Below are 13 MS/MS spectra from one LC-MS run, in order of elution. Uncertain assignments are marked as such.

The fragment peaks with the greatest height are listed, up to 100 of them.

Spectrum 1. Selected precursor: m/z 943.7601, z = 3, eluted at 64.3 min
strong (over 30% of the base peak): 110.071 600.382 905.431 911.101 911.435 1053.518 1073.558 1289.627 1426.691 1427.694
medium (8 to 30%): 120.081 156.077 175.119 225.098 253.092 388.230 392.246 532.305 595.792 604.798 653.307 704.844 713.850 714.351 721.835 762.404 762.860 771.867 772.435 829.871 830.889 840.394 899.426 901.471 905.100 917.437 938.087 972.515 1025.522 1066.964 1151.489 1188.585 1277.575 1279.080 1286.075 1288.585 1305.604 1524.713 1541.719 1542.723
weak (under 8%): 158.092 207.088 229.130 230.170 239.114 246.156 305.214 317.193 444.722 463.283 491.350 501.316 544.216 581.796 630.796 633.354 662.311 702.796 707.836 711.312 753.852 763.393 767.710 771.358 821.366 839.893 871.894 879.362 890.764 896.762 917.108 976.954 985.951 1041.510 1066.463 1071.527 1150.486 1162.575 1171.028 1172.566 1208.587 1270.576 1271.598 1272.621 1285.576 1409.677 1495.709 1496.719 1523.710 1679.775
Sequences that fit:
1. (+304.21)-SASTES(+79.97)GFHN(+0.98)HTDTAEGDVLAAAR (prob. 90%)
Annotated peaks: 175.119: y1, 246.156: y2, 317.193: y3, 388.230: y4, 501.316: y5, 600.382: y6, 772.435: y8, 901.471: y9, 972.515: y10, 1073.558: y11, 1188.585: y12, 1289.627: y13, 1426.691: y14, 713.850: y14^2, 1541.719: y15, 771.358: y15^2, 839.893: y16^2, 392.246: b1, 463.283: b2, 1151.489: b8, 158.092: y1-NH3, 229.130: y2-NH3, 1409.677: y14-NH3, 704.844: y14-H2O^2, 1523.710: y15-H2O, 830.889: y16-H2O^2, 532.305: b3-H2O, 633.354: b4-H2O, 1053.518: b8-H3PO4, 595.792: b9-H3PO4^2, 1305.604: b10-H3PO4, 653.307: b10-H3PO4^2, 721.835: b11-H3PO4^2, 829.871: b13-H3PO4^2, 1066.463: b18-H3PO4^2, 1279.080: b23-H3PO4^2, 911.101: precursor-H3PO4^3, 938.087: precursor-NH3^3, 225.098: internal HN(+0.98)-CO, 239.114: internal HT, 253.092: internal HN(+0.98), 110.071: H immonium, 120.081: F immonium, 305.214: cleaved tag, 714.351: y14^2 M+1, 840.394: y16^2 M+1, 911.435: precursor-H3PO4^3 M+1, 1066.964: b18-H3PO4^2 M+1, 1427.694: y14 M+1, 1542.723: y15 M+1

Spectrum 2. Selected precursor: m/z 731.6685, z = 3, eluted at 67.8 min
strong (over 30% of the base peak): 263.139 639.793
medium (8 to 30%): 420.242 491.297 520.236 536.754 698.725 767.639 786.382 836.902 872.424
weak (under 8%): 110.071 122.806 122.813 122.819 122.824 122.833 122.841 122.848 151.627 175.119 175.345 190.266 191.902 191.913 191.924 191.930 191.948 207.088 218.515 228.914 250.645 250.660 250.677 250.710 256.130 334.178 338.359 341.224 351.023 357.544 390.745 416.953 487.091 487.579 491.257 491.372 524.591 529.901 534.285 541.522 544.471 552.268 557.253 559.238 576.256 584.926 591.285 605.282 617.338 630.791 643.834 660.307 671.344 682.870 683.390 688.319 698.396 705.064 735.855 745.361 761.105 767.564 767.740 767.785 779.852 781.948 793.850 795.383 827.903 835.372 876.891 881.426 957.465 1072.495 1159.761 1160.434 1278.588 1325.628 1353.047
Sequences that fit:
1. (+304.21)-DNHSQADHS(+79.97)PLTTAAPF (prob. 99%)
Annotated peaks: 263.139: y2, 334.178: y3, 420.242: b1, 534.285: b2, 671.344: b3, 957.465: b6, 1072.495: b7, 536.754: b7^2, 605.282: b8^2, 793.850: b11^2, 1278.588: b9-H3PO4, 639.793: b9-H3PO4^2, 688.319: b10-H3PO4^2, 795.383: b12-H3PO4^2, 835.372: b12-H2O^2, 881.426: b14-H3PO4^2, 110.071: H immonium

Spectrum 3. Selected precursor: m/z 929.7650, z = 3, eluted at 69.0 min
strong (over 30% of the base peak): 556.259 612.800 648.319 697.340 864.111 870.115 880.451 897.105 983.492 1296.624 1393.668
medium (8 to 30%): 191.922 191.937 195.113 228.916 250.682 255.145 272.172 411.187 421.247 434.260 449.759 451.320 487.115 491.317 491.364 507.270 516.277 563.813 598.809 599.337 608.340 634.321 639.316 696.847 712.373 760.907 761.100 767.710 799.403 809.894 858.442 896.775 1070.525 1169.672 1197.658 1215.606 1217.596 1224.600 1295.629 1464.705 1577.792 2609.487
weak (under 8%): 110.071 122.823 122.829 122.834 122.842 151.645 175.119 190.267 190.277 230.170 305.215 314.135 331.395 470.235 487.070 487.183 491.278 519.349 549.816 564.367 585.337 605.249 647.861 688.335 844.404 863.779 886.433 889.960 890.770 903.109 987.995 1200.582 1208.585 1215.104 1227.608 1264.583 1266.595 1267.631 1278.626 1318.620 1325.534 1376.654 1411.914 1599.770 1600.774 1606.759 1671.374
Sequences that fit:
1. (+304.21)-ELS(+79.97)RS(+79.97)GDLAPPESPSSPGQASPR selected as M+1 (prob. 99%)
Annotated peaks: 175.119: y1, 272.172: y2, 712.373: y7, 799.403: y8, 886.433: y9, 983.492: y10, 1070.525: y11, 1296.624: y13, 1393.668: y14, 697.340: y14^2, 1464.705: y15, 1577.792: y16, 434.260: b1, 605.249: b7^2, 255.145: y2-NH3, 1278.626: y13-H2O, 1376.654: y14-NH3, 688.335: y14-H2O^2, 987.995: y20-H3PO4^2, 470.235: b5-H3PO4^2, 556.259: b7-H3PO4^2, 1224.600: b8-H3PO4, 612.800: b8-H3PO4^2, 1295.629: b9-H3PO4, 648.319: b9-H3PO4^2, 696.847: b10-H3PO4^2, 809.894: b12-H3PO4^2, 519.349: a2, 896.775: precursor-H3PO4^3, 195.113: internal PP, 314.135: internal PES, 411.187: internal PPES, 305.215: cleaved tag, 897.105: precursor-H3PO4^3 M+1

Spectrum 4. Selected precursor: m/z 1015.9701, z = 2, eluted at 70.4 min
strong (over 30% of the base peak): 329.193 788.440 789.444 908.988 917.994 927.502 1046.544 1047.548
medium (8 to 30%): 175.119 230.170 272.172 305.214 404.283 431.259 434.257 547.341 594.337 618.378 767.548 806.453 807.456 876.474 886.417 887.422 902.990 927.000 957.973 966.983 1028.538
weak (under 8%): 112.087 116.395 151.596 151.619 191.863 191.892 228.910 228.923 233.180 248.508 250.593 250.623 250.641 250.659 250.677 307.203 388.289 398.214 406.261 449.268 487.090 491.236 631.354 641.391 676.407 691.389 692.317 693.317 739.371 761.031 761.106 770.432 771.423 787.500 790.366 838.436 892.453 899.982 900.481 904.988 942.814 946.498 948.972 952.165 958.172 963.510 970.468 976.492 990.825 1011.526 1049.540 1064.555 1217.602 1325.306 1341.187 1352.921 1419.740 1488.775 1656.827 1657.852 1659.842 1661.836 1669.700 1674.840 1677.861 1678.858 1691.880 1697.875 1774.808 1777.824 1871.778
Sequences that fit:
1. (+304.21)-ELAGNSST(+79.97)PPPVS(+79.97)PGR selected as M+1 (prob. 95%)
Annotated peaks: 175.119: y1, 329.193: y3, 692.317: y6, 886.417: y8, 434.257: b1, 547.341: b2, 618.378: b3, 789.444: b5, 876.474: b6, 963.510: b7, 398.214: y4-H3PO4, 594.337: y6-H3PO4, 691.389: y7-H3PO4, 788.440: y8-H3PO4, 693.317: y14-H3PO4^2, 1046.544: b8-H3PO4, 406.261: a1, 112.087: R-NH3 immonium, 305.214: cleaved tag, 887.422: y8 M+1, 1047.548: b8-H3PO4 M+1

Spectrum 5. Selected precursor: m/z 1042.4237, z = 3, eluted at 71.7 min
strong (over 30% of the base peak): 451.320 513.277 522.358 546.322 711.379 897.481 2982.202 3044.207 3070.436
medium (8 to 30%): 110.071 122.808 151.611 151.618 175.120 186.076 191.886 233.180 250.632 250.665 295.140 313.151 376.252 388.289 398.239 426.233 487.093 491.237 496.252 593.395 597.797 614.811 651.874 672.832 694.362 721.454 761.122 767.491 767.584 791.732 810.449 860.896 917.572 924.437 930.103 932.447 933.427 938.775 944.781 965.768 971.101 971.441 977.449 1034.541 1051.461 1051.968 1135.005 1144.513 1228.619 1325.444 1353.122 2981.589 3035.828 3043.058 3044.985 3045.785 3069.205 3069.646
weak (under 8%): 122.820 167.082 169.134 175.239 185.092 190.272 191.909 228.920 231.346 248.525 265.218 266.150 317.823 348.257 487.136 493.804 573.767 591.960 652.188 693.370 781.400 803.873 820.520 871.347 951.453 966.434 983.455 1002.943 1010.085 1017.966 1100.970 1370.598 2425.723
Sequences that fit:
1. (+304.21)-ATS(+79.97)PS(+79.97)S(+79.97)SVSGDFDDGHHSVPTPGPSR (prob. 20%)
2. (+304.21)-ATS(+79.97)PSS(+79.97)S(+79.97)VSGDFDDGHHSVPTPGPSR (prob. 15%)
3. (+304.21)-ATS(+79.97)PS(+79.97)SS(+79.97)VSGDFDDGHHSVPTPGPSR (prob. 15%)
4. (+304.21)-ATS(+79.97)PSS(+79.97)SVS(+79.97)GDFDDGHHSVPTPGPSR (prob. 10%)
These differ only in where the modification sits.
Annotated peaks (first sequence): 175.120: y1, 513.277: y5, 711.379: y7, 810.449: y8, 897.481: y9, 1034.541: y10, 1228.619: y12, 614.811: y12^2, 860.896: y16^2, 376.252: b1, 496.252: y5-NH3, 693.370: y7-H2O, 546.322: b3-H3PO4, 348.257: a1, 110.071: H immonium

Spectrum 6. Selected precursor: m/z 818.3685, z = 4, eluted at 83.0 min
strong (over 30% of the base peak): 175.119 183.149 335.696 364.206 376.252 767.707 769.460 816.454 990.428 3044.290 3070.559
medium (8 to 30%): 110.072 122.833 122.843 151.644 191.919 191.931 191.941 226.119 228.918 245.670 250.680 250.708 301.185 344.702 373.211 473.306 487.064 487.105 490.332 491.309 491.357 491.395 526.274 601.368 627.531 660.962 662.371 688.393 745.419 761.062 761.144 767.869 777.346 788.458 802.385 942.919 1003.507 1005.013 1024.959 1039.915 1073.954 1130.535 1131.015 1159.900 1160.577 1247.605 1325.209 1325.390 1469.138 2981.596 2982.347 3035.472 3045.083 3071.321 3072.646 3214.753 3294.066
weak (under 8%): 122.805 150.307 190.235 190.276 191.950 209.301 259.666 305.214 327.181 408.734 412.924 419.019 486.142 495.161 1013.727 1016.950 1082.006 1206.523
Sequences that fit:
1. (+304.21)-APQSGAPLPS(+79.97)S(+79.97)GNEQHSSASIFEHVDR selected as M+1 (prob. 40%)
2. (+304.21)-APQSGAPLPS(+79.97)S(+79.97)GN(+0.98)EQHSSASIFEHVDR (prob. 35%)
3. (+304.21)-APQSGAPLPS(+79.97)S(+79.97)GNEQ(+0.98)HSSASIFEHVDR (prob. 10%)
Deamidation and a 13C precursor both add about 1 Da.
Annotated peaks (first sequence): 175.119: y1, 526.274: y4, 802.385: y6, 1160.577: y10, 1247.605: y11, 990.428: y17^2, 376.252: b1, 473.306: b2, 601.368: b3, 688.393: b4, 745.419: b5, 816.454: b6, 788.458: a6, 226.119: internal GAP, 110.072: H immonium, 305.214: cleaved tag

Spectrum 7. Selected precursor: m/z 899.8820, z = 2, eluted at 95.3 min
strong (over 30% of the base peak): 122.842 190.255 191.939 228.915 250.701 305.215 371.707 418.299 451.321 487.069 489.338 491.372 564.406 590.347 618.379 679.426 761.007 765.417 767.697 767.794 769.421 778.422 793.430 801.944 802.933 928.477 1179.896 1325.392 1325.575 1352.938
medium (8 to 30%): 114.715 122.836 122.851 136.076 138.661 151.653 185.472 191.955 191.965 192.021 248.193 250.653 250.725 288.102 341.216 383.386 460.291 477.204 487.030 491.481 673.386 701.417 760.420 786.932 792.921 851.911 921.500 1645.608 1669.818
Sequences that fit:
1. (+304.21)-LAEM(+15.99)YGGNDS(+79.97)DLN (prob. 50%)
Annotated peaks: 418.299: b1, 489.338: b2, 618.379: b3, 765.417: b4, 928.477: b5, 701.417: b4-CH4SO, 921.500: b6-CH4SO, 136.076: Y immonium, 305.215: cleaved tag

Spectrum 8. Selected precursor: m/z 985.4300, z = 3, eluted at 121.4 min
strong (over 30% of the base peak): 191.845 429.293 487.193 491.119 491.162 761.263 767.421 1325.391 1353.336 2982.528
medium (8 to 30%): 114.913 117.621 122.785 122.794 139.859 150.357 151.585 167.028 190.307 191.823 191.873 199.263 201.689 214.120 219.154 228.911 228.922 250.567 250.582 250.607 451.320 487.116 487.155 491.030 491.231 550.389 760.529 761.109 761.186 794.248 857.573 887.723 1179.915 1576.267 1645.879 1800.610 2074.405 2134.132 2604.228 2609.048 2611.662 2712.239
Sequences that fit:
1. (+304.21)-S(+79.97)DEDEDDEEEDEFEPPIVK(+304.21) (prob. 60%)
Annotated peaks: 451.320: y1, 550.389: y2, 760.529: y4, 857.573: y5, 429.293: y5^2

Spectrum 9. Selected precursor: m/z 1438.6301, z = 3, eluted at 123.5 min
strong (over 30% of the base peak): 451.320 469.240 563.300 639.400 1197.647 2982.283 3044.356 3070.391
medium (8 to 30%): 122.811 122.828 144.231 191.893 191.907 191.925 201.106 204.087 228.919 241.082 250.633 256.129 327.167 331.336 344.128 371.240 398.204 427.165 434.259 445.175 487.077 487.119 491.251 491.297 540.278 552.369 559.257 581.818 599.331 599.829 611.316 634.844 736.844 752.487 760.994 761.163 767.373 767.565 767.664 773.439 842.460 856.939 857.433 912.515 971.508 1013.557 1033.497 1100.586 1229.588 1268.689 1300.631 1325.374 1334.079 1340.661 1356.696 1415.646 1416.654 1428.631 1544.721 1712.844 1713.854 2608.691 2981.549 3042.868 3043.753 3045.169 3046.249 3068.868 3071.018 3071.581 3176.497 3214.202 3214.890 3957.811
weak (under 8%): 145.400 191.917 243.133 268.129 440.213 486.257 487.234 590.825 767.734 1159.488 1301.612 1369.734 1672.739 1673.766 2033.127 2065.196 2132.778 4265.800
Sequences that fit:
1. (+304.21)-EEPLS(+79.97)EEEADGAELEAEEEEPMDTAPSTC(+57.02)LSTK(+304.21) selected as M+2 (prob. 99%)
Annotated peaks: 451.320: y1, 552.369: y2, 639.400: y3, 752.487: y4, 912.515: y5, 1013.557: y6, 1100.586: y7, 1197.647: y8, 599.331: y8^2, 1268.689: y9, 634.844: y9^2, 1369.734: y10, 1712.844: y13, 856.939: y13^2, 434.259: b1, 563.300: b2, 773.439: b4, 590.825: y8-NH3^2, 842.460: b5-H3PO4, 971.508: b6-H3PO4, 1229.588: b8-H3PO4, 1300.631: b9-H3PO4, 1415.646: b10-H3PO4, 1672.739: b13-H3PO4, 256.129: internal APS, 344.128: internal PMD, 445.175: internal PMDT, 559.257: internal PSTC(+57.02)L, 599.829: y8^2 M+1, 857.433: y13^2 M+1, 1416.654: b10-H3PO4 M+1, 1713.854: y13 M+1

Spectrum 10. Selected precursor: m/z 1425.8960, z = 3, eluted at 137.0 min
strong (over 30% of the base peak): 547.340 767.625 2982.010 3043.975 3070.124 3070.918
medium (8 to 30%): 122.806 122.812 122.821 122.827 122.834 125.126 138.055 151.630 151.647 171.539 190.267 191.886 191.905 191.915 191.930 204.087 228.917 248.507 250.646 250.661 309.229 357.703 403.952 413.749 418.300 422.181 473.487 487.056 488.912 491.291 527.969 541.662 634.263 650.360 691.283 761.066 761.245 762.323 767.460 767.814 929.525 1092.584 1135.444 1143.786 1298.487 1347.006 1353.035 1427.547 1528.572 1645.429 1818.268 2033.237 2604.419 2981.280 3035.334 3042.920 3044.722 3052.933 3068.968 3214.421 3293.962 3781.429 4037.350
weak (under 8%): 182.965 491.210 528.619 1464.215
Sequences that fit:
1. (+304.21)-IEPPTSYVS(+79.97)DGC(+57.02)ADGEES(+79.97)DC(+57.02)LTEYEEDAGPDC(+57.02)SR selected as M+1 (prob. 80%)
2. (+304.21)-IEPPTSYVS(+79.97)DGC(+57.02)ADGEESDC(+57.02)LT(+79.97)EYEEDAGPDC(+57.02)SR selected as M+1 (prob. 5%)
These differ only in where the modification sits.
Annotated peaks (first sequence): 422.181: y3, 634.263: y5, 691.283: y6, 762.323: y7, 1135.444: y10, 1298.487: y11, 1427.547: y12, 1528.572: y13, 418.300: b1, 547.340: b2, 929.525: b6, 1092.584: b7

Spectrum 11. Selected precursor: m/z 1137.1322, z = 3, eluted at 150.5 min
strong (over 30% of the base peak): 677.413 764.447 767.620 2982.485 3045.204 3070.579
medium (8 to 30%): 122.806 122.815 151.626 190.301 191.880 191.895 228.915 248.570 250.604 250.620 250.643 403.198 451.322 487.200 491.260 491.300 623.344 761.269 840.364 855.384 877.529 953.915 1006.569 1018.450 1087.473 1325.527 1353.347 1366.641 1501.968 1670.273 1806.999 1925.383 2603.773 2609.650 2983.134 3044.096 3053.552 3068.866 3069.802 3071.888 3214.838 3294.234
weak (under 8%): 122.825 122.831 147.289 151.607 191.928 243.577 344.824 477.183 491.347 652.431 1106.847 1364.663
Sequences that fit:
1. (+304.21)-SSC(+57.02)SEYS(+79.97)PS(+79.97)IES(+79.97)DPEGFEISPEK(+304.21) (prob. 85%)
Annotated peaks: 451.322: y1, 677.413: y3, 764.447: y4, 877.529: y5, 1006.569: y6, 855.384: b5, 1018.450: b6, 1087.473: b7-H3PO4

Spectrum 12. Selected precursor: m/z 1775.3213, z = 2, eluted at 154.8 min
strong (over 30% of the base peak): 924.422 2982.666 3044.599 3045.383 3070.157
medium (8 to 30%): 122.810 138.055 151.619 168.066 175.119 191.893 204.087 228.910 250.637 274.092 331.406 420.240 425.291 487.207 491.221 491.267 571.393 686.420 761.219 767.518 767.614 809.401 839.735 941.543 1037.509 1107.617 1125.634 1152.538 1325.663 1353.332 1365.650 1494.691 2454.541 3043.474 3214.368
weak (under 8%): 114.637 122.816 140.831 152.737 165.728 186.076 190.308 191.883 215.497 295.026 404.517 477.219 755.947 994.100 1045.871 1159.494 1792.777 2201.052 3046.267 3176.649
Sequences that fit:
1. (+304.21)-DTSSNDIN(+0.98)GGVEPT(+79.97)PS(+79.97)TVSTPSPSADLLGLR (prob. 90%)
Annotated peaks: 175.119: y1, 571.393: y5, 686.420: y6, 941.543: y9, 1125.634: y11, 420.240: b1, 809.401: b5, 924.422: b6, 1037.509: b7, 1152.538: b8, 1365.650: b11, 1494.691: b12, 1107.617: y11-H2O

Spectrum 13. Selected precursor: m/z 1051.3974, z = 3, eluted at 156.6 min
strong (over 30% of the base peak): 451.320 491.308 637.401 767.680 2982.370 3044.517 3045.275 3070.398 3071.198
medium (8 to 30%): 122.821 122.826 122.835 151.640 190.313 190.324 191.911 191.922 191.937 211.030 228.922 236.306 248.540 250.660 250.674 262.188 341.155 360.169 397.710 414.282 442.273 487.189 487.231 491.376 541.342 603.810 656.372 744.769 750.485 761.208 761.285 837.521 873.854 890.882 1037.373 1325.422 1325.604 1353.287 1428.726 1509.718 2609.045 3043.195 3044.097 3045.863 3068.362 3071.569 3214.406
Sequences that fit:
1. (+304.21)-HVDS(+79.97)S(+79.97)EES(+79.97)LDS(+79.97)DDDC(+57.02)SLWK(+304.21) (prob. 70%)
Annotated peaks: 451.320: y1, 637.401: y2, 750.485: y3, 837.521: y4, 442.273: b1, 541.342: b2, 656.372: b3, 1325.604: y8-NH3, 414.282: a1

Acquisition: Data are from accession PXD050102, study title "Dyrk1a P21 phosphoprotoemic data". The material is from Mus musculus. Conditions of this sample: material: whole brain; time: postnatal day 21; extract: phosphopeptide immunoaffinity enrichment. Digest: trypsin. Fragmentation by HCD; spectra measured on Orbitrap Fusion.